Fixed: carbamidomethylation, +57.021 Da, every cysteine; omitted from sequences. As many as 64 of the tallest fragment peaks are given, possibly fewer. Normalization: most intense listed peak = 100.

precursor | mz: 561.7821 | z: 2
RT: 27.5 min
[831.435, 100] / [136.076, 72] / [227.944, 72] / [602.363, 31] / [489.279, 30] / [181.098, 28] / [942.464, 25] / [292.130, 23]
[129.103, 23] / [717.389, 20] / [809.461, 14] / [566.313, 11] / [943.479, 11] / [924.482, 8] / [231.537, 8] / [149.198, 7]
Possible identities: {"YQNDLSNLR": "high"}
Modified residues: none | Error: +2.8 ppm
Labelled peaks: 136.076 imm Y; 292.130 b2; 489.279 y4; 602.363 y5; 717.389 y6; 831.435 y7; 942.464 y8-NH3

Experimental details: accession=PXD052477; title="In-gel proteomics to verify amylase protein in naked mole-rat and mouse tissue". The study covers Mus musculus and Heterocephalus glaber. Sample conditions: extract: in-gel tryptic digest. enzyme=trypsin. Fragmentation was carried out by HCD, with Orbitrap Exploris 480 as the instrument.